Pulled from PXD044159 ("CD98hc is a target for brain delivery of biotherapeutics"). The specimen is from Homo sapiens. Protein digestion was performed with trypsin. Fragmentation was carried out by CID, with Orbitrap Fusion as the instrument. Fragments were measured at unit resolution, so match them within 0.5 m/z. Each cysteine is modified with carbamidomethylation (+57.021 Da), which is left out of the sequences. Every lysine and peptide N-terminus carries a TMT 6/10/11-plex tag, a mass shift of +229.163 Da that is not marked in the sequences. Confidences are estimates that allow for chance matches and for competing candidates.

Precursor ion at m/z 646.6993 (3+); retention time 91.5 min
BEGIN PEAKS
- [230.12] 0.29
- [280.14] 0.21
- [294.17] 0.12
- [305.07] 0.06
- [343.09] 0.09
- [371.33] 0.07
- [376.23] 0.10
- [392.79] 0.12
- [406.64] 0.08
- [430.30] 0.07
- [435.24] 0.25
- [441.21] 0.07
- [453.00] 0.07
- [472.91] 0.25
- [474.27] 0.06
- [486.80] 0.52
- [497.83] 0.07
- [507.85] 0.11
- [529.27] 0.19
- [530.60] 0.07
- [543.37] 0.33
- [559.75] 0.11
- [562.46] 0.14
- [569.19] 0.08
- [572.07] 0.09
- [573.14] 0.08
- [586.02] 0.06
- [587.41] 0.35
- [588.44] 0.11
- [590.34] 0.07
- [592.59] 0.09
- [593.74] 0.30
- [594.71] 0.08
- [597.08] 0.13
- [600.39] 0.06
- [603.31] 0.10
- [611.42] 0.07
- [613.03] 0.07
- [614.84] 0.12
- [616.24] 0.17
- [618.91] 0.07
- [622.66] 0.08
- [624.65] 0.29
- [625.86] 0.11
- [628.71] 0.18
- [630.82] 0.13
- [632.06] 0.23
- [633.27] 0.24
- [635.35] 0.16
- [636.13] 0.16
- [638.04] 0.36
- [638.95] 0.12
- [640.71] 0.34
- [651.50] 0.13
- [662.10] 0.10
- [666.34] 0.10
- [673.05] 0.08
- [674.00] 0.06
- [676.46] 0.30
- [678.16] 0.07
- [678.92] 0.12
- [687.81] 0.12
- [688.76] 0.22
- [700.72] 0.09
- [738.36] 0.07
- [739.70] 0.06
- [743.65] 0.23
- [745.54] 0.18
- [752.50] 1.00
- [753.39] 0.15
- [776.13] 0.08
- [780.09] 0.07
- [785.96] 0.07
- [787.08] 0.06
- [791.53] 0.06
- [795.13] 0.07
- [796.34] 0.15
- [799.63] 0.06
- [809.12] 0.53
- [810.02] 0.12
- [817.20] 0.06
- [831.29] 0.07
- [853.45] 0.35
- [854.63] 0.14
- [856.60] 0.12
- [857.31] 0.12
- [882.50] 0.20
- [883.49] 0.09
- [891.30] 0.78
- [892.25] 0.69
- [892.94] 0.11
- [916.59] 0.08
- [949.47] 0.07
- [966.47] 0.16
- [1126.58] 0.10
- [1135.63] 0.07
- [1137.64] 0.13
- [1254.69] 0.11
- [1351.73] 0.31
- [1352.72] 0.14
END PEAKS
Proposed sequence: KPGACITTSELFR (confidence 99%)
Mods: only the fixed ones
Chemical formula: C80[13C]8H146N20[15N]2O24S
Error: -2.5 ppm
Explained intensity: 41%
Cleavages seen: 12 of 12
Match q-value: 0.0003
Order not fixed by the main ion series: none
Marked peaks:
294.17	b1++
371.33	b3++
435.24	y3
486.80	b5++
543.37	b6++
587.41	b1
588.44	b1 isotope
590.34	y10-H2O++
593.74	b7++
618.91	y11-H2O++
635.35	b8-H2O++
640.71	precursor-H2O+++
651.50	y5
676.46	y12++
678.92	b9-H2O++
687.81	b9++
743.65	b10-H2O++
752.50	y6 or b10++
809.12	b11++
853.45	y7
854.63	y7 isotope
882.50	b12++
949.47	y8-NH3
966.47	y8
1126.58	y9
1254.69	y11
1351.73	y12
1352.72	y12 isotope